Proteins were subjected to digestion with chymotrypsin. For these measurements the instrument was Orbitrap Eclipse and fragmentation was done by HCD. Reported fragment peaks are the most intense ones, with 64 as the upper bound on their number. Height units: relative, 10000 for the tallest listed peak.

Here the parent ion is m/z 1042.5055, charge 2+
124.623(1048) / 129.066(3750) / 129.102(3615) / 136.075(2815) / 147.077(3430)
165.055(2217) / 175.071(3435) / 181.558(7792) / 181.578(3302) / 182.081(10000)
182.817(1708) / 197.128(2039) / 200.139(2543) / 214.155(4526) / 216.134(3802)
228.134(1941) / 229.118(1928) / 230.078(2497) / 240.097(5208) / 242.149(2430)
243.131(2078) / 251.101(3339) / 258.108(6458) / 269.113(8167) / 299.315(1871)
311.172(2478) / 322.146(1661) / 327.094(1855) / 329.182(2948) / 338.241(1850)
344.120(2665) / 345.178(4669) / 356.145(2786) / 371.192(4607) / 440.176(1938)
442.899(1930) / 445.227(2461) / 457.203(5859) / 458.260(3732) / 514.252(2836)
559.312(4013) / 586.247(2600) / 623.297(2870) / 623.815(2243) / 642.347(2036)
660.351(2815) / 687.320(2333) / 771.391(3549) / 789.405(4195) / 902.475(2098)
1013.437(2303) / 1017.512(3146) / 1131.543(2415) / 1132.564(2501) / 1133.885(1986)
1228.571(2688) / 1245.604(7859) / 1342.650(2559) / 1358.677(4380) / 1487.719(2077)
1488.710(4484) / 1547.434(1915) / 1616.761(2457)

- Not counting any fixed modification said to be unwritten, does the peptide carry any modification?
  No modifications to list.

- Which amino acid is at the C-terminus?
  Residue: tyrosine (Y).

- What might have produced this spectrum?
  1) SKELTTEIDNNIEQISSY 99%

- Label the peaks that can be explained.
  - 182.081: y1
- 269.113: y2
- 356.145: y3
- 216.134: b2
- 345.178: b3
- 458.260: b4
- 559.312: b5
- 660.351: b6
- 789.405: b7
- 902.475: b8
- 1017.512: b9
- 1131.543: b10
- 1245.604: b11
- 623.297: b11(2+)
- 1358.677: b12
- 1487.719: b13
- 251.101: y2-H2O
- 642.347: b6-H2O
- 771.391: b7-H2O
- 1228.571: b11-NH3
- 147.077: int SS-CO
- 175.071: int SS
- 200.139: int NI-CO
- 214.155: int QI-CO
- 228.134: int NI
- 229.118: int ID
- 230.078: int DN
- 240.097: int EQ-H2O
- 242.149: int QI
- 243.131: int EL
- 258.108: int EQ
- 311.172: int QIS-H2O
- 329.182: int QIS
- 344.120: int DNN
- 371.192: int IEQ
- 445.227: int ELTT
- 457.203: int IDNN
- 136.075: imm(Y)

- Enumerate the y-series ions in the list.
  y1, y2 and y3.